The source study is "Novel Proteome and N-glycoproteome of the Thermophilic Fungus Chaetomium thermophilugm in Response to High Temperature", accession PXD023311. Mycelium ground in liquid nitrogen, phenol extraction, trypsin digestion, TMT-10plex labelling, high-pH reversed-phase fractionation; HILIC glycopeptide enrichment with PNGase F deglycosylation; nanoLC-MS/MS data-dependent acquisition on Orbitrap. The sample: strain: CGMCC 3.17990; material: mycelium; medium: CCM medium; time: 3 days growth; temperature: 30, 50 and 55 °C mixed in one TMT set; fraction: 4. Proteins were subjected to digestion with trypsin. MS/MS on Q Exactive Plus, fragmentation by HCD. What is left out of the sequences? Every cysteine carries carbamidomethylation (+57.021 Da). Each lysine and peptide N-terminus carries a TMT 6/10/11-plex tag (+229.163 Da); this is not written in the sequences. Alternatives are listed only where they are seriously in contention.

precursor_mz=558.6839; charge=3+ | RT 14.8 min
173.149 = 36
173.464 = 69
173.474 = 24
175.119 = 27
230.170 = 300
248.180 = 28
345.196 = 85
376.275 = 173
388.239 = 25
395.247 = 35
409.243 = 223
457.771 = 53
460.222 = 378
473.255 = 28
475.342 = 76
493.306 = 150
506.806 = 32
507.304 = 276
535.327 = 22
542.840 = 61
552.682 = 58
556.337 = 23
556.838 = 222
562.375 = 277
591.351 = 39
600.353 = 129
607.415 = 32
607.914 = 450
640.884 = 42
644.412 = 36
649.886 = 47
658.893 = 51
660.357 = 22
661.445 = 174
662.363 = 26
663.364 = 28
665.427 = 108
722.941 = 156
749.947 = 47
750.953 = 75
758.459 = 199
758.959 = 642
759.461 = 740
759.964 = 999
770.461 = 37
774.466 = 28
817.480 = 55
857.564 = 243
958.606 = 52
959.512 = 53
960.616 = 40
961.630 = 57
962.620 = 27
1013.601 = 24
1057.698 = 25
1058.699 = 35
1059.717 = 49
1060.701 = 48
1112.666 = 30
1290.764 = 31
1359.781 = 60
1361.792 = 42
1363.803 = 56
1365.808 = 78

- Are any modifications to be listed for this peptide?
  No modification to report.

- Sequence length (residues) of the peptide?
  The peptide is 9 residues long.

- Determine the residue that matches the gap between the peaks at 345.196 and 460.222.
  A gap of 115.026 fits aspartate (D), residue mass 115.027.

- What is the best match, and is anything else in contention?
  DDKPVVSVK
P(correct): 0.99

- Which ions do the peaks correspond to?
  230.170	cleaved tag
345.196	b1
376.275	y1
409.243	b3 2+
457.771	b4 2+
460.222	b2
475.342	y2
507.304	b5 2+
552.682	precursor-H2O 3+
556.838	b6 2+
562.375	y3
591.351	b7-H2O 2+
600.353	b7 2+
607.914	y7 2+
640.884	b8-H2O 2+
644.412	y4-NH3
649.886	b8 2+
661.445	y4
665.427	y8 2+
817.480	b3
857.564	y6
1013.601	b5
1112.666	b6

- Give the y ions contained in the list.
  y1, y2, y3, y4, y6, y7 and y8.

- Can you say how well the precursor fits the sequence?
  With a calculated m/z of 558.6850, the error comes to -2.0 ppm.